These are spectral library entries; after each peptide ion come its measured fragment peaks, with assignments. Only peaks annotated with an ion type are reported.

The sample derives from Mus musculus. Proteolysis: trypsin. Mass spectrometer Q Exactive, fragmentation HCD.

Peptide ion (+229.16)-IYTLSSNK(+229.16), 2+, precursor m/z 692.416
136.076; 2 = imm. Y
230.170; 100 = cleaved tag
315.259; 21 = a1
343.254; 32 = b1
376.276; 15 = y1
478.323; 3 = a2
490.319; 7 = y2
506.318; 14 = b2
577.351; 11 = y3
579.370; 4 = a3
589.355; 4 = b3-H2O
607.365; 15 = b3
664.383; 18 = y4
683.411; 2 = prec-H2O++
683.910; 4 = prec-H2O++ isotope
702.438; 3 = b4-H2O
720.449; 8 = b4
777.467; 11 = y5
779.486; 2 = a5
789.470; 2 = b5-H2O
807.482; 7 = b5
876.501; 2 = b6-H2O
878.515; 12 = y6
894.513; 2 = b6
1008.555; 2 = b7
1023.567; 2 = y7-H2O
1041.578; 21 = y7
Match probability: 99%

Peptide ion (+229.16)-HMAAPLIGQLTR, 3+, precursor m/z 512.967
101.071; 7 = imm. Q
104.053; 37 = imm. M
110.072; 33 = imm. H
112.087; 5 = imm. R-NH3
158.093; 14 = y1-NH3
175.119; 40 = y1
183.149; 52 = internal PL-CO
186.087; 20 = internal GQ
197.129; 4 = internal LT-H2O
211.144; 27 = internal PL
215.139; 5 = internal LT
230.170; 67 = cleaved tag
249.639; 25 = b2++
259.140; 14 = y2-NH3
276.167; 8 = y2
285.157; 31 = b3++
299.172; 18 = internal IGQ
320.676; 27 = b4++
339.234; 13 = a1
367.229; 100 = b1
369.202; 5 = b5++
372.224; 9 = y3-NH3
389.250; 9 = y3
470.275; 8 = a2
498.270; 50 = b2
517.310; 11 = y4
541.312; 9 = a3
557.304; 5 = y5-NH3
569.307; 71 = b3
574.331; 85 = y5
612.349; 13 = a4
640.344; 95 = b4
687.415; 71 = y6
800.499; 30 = y7
822.486; 7 = a6
850.481; 10 = b6
897.552; 23 = y8
Match probability: 99%

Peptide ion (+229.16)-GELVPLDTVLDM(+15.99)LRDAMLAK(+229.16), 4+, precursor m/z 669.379
104.053; 4 = imm. M
183.149; 20 = internal PL-CO
211.144; 8 = internal PL
217.081; 3 = internal DT
230.170; 20 = cleaved tag
287.191; 3 = b1
326.171; 21 = internal PLD
376.275; 30 = y1
388.239; 6 = a2
416.234; 34 = b2
427.219; 5 = internal PLDT
447.312; 35 = y2
501.323; 13 = a3
529.318; 66 = b3
560.396; 15 = y3
600.391; 15 = a4
615.364; 14 = y9-CH4SO++
628.386; 100 = b4
647.365; 5 = y9++
672.878; 10 = y10-CH4SO++
691.436; 5 = y4
704.878; 6 = y10++
729.420; 21 = y11-CH4SO++
761.419; 11 = y11++
762.473; 5 = y5
778.953; 3 = y12-CH4SO++
779.455; 5 = y12-CH4SO++ isotope
810.950; 3 = y12++
838.521; 4 = b6
877.499; 4 = y6
886.991; 10 = y14-CH4SO++
918.989; 4 = y14++
953.548; 8 = b7
957.015; 4 = b15++
1036.584; 4 = b8-H2O
1054.596; 3 = b8
Match probability: 99%

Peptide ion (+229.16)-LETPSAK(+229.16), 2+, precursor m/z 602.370
230.170; 100 = cleaved tag
315.259; 17 = a1
343.254; 23 = b1
376.276; 29 = y1
444.301; 8 = a2
447.313; 9 = y2
472.297; 38 = b2
534.345; 6 = y3
545.350; 10 = a3
573.345; 18 = b3
593.365; 3 = prec-H2O++
631.398; 48 = y4
732.445; 16 = y5
757.429; 5 = b5
800.472; 2 = a6
828.469; 2 = b6
843.475; 2 = y6-H2O
861.489; 14 = y6
Match probability: 99%